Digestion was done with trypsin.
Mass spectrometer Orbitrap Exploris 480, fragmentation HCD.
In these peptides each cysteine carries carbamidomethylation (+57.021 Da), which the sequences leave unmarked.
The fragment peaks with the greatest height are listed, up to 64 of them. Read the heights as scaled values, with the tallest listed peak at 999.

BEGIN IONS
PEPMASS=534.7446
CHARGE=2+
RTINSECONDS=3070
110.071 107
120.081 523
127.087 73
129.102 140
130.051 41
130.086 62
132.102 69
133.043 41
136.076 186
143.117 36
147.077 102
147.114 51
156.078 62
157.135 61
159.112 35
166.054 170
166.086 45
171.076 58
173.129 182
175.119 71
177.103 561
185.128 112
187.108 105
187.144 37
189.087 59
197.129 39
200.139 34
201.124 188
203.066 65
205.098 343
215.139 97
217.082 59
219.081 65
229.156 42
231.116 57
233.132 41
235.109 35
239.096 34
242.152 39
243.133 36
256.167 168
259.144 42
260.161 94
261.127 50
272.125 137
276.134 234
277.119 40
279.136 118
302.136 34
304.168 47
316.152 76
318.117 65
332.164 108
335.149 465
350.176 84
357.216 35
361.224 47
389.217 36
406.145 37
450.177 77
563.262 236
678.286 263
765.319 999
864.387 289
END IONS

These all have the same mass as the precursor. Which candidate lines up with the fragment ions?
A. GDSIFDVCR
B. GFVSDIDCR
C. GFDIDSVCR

Chosen: B (GFVSDIDCR). Tally of matched b and y ions: 2 for A, 9 for B and 5 for C.

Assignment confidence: 99%
Ion assignments: immonium F 120.081 | immonium C(cam) 133.043 | internal VS-CO 159.112 | y1 175.119 | a2 177.103 | internal VS 187.108 | internal SD 203.066 | b2 205.098 | internal VSD 302.136 | b3 304.168 | internal SDI 316.152 | y2 335.149 | y3 450.177 | y4 563.262 | y5 678.286 | y6 765.319 | y7 864.387